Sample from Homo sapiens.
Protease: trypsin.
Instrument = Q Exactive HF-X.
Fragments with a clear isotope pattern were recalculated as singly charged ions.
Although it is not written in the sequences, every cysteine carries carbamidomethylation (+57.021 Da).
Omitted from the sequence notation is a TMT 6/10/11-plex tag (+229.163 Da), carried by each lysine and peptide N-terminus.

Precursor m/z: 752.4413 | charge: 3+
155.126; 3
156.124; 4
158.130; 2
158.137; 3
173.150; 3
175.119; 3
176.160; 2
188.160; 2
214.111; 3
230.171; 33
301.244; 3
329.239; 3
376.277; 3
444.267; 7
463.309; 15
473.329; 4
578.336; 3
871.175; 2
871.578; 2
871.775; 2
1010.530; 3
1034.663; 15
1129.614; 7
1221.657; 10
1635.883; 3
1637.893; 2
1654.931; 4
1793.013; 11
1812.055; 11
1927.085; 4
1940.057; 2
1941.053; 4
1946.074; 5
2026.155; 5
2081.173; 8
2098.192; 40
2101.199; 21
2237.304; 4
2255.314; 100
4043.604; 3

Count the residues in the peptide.
12 amino acid residues.

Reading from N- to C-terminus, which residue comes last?
Lysine (K)

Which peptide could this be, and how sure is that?
VDSSKMDKVDSK, probability 99%

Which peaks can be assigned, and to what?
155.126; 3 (?)
156.124; 4 (?)
158.130; 2 (?)
158.137; 3 (?)
173.150; 3 (?)
175.119; 3 (?)
176.160; 2 (?)
188.160; 2 (?)
214.111; 3 (?)
230.171; 33 (tag ion)
301.244; 3 (a1)
329.239; 3 (b1)
376.277; 3 (y1)
444.267; 7 (b2)
463.309; 15 (y2)
473.329; 4 (?)
578.336; 3 (y3)
871.175; 2 (?)
871.578; 2 (?)
871.775; 2 (?)
1010.530; 3 (?)
1034.663; 15 (y5)
1129.614; 7 (?)
1221.657; 10 (b7)
1635.883; 3 (?)
1637.893; 2 (?)
1654.931; 4 (?)
1793.013; 11 (b10)
1812.055; 11 (y10)
1927.085; 4 (y11)
1940.057; 2 (?)
1941.053; 4 (?)
1946.074; 5 (?)
2026.155; 5 (?)
2081.173; 8 (?)
2098.192; 40 (?)
2101.199; 21 (?)
2237.304; 4 (?)
2255.314; 100 (prec)
4043.604; 3 (?)